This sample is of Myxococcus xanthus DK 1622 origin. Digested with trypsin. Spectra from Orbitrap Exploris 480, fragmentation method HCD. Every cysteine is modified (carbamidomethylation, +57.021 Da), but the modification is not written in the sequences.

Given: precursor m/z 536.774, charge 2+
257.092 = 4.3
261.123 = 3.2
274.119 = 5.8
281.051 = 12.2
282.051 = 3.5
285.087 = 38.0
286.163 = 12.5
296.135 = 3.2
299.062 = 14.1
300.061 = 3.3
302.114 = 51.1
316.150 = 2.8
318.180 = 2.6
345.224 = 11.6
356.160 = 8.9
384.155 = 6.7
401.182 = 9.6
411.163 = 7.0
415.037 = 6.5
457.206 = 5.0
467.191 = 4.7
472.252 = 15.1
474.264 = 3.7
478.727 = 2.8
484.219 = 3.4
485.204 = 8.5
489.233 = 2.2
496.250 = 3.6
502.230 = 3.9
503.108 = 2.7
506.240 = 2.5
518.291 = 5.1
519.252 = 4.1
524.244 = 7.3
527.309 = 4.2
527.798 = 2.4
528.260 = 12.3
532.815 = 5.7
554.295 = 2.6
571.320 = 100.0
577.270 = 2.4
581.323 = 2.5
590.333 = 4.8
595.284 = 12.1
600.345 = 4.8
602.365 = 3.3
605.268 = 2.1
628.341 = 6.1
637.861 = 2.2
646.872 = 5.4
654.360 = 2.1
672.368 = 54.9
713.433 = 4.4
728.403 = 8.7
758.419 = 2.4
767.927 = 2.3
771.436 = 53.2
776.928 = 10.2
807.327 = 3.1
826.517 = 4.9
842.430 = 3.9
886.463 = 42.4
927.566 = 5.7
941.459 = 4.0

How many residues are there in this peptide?
Its length is 9 residues.

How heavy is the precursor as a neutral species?
Applying (m/z − 1.00728) × 2 yields 1071.533 Da.

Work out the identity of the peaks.
345.224 (y3 +IGR), 474.264 (y4 +E), 571.320 (y5 +P), 286.163 (y5^2), 672.368 (y6 +T), 771.436 (y7 +V), 886.463 (y8 +D), 302.114 (b2 +WD), 401.182 (b3 +V), 502.230 (b4 +T), 554.295 (y5-NH3), 654.360 (y6-H2O), 484.219 (b4-H2O), 274.119 (a2), 528.260 (p-NH3^2), 316.150 (internal-DVT)

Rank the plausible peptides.
WDVTPEIGR
Estimated confidence: almost certain, 99%
Further peaks fit a co-eluting peptide: SHADLAPYIDHTLLKPEAR, charge 4, m/z 537.54; its peaks: 296.135 (b3), 411.163 (b4), 472.252 (y4), 524.244 (b5), 595.284 (b6), 600.345 (y5), 713.433 (y6), 826.517 (y7), 927.566 (y8)